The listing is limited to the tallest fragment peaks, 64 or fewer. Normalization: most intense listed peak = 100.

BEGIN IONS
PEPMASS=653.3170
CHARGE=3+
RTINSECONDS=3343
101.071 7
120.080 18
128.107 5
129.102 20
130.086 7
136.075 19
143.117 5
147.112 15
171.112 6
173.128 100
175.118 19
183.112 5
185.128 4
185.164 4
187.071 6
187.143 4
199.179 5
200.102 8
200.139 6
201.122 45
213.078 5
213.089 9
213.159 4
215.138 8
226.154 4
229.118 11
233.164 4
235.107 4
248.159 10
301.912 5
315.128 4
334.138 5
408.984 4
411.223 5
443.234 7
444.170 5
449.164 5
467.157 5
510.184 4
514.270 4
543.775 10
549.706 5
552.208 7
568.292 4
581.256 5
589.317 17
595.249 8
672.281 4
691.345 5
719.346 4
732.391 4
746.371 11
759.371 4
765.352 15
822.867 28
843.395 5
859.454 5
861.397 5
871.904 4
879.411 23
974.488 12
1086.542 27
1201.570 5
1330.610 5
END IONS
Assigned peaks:
mz,ion
147.112,y1 +K
248.159,y2 +T
411.223,y3 +Y
746.371,y6 +ATY
861.397,y7 +D
1086.542,y9 +PK
543.775,y9^2
1201.570,y10 +D
1330.610,y11 +E
765.352,y13^2 +AQ
822.867,y14^2 +D
879.411,y15^2 +I
201.122,b2 +SL
129.102,y1-H2O
130.086,y1-NH3
183.112,b2-H2O
173.128,a2
187.071,internal DA
200.102,internal AQ
226.154,internal PK
229.118,internal ID
315.128,internal DAQ
444.170,internal DAQE
101.071,imm Q
136.075,imm Y
Peptide call: SLIDAQEDPKDATYYTK - almost certain
PTMs: none
Chemical formula: C86H132N20O32
Calculated monoisotopic mass: 1956.9317 Da
Share of listed intensity explained: 62%
Bonds covered: 11 of 16
From protein: protein disulfide-isomerase (PDIL2-1, A0A2B4T1J6)
Location: 288-304
Taxon: Stylophora pistillata
Neutral mass: 1956.929 Da
Order not fixed by the main ion series: S1-L2, A5-Q6, P9-K10, A12-Y14

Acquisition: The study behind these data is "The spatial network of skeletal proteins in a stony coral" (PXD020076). Species sampled: Stylophora pistillata. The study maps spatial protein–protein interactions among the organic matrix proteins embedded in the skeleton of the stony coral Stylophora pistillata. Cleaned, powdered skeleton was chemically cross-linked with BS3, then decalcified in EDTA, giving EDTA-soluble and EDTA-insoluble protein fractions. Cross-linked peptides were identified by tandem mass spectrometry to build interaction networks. Conditions of this sample: material: skeleton (cleaned skeletal powder); treatment: BS3 cross-linking; extract: EDTA-insoluble skeletal organic matrix. Proteolytic enzyme: trypsin. MS used: Q Exactive HF.